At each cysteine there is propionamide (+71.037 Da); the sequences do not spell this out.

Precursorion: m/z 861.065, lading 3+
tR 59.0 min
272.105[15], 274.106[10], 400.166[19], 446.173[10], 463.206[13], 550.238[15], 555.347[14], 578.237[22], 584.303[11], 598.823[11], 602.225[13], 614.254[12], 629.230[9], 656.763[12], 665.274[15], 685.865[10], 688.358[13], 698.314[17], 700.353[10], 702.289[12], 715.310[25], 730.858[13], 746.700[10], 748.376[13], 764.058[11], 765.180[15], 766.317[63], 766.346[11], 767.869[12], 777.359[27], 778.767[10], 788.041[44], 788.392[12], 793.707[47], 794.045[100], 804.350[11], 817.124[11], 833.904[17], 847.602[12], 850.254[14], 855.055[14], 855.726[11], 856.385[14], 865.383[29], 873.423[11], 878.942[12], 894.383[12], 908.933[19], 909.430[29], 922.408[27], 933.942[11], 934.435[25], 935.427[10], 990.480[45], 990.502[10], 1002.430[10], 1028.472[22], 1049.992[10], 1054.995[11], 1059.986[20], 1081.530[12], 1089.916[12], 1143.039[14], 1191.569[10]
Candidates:
1. DSPCQLEALKLESCGVTSDNCR (prob. 99%)
Modifications: only the fixed ones
Theoretical neutral mass: 2580.1618 Da
Matched intensity: 47%
Backbone bonds with an ion: 12 of 21
From protein: Ribonuclease inhibitor (RNH1, P13489)
Species: Homo sapiens
Order not fixed by the main ion series: D1-S2, P3-Q5, E7-A8, K10-L11, E12-C14, N20-R22
Peak annotations: 463.206 (y3); 578.237 (y4); 665.274 (y5); 766.317 (y6); 865.383 (y7); 922.408 (y8); 656.763 (y11^2); 777.359 (y13^2); 833.904 (y14^2); 933.942 (y16^2); 990.480 (y17^2); 793.707 (y20^3); 602.225 (b5); 715.310 (b6); 1028.472 (b9); 1059.986 (b19^2); 855.055 (precursor-H2O^3); 400.166 (int PCQ); 794.045 (y20^3 13C)

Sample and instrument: Source organism: Homo sapiens. Sample conditions: material: cerebral cortex; clinical group: chronic traumatic encephalopathy; extract: sarkosyl-insoluble fraction. Digestion was done with trypsin. Which instrument? timsTOF Pro.